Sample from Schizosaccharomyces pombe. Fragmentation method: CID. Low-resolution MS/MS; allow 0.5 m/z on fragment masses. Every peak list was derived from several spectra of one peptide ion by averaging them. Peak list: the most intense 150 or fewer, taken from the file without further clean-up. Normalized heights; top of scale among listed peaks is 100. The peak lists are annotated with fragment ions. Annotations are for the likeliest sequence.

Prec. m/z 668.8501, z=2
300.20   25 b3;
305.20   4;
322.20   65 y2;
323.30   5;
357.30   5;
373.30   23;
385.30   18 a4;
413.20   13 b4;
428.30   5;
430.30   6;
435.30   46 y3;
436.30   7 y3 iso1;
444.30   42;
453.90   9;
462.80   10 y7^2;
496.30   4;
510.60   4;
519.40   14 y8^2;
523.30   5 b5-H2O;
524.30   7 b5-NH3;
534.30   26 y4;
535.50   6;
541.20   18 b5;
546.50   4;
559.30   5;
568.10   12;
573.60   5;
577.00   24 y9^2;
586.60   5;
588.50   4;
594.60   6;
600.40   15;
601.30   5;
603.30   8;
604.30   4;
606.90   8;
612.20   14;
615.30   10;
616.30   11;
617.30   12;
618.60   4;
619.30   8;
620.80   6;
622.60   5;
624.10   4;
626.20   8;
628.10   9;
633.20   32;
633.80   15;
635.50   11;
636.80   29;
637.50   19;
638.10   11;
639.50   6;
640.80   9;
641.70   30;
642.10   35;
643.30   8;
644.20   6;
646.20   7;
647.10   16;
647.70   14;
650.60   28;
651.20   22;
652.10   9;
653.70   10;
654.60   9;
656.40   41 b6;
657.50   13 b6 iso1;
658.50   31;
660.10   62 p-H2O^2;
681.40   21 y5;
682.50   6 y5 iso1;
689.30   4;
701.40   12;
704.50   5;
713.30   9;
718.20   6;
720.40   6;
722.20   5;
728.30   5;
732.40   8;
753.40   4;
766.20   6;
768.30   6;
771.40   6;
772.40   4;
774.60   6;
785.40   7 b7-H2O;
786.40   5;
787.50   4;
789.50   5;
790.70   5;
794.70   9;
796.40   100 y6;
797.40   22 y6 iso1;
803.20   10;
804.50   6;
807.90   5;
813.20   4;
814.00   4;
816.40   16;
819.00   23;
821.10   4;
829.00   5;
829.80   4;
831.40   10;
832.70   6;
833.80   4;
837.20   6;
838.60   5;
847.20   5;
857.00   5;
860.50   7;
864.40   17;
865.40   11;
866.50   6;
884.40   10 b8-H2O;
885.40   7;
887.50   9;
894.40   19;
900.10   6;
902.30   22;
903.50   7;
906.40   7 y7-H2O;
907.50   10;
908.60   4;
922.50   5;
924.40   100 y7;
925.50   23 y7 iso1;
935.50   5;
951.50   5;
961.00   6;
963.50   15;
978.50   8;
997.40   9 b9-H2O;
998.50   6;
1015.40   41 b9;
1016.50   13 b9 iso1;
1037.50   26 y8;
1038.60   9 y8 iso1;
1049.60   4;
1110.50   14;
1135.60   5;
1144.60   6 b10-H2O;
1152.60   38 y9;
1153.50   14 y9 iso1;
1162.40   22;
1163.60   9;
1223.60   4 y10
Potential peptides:
#1 IADLQDM[Oxidation]VLFR: 99%
PTMs: oxidation on M7
Monoisotopic mass: 1335.6857 Da
Cleavages seen: 9 of 10
Protein: Uncharacterized GTP-binding protein C428.15 (SPBC428.15, O94362)
Order not shown by the fragments: F10-R11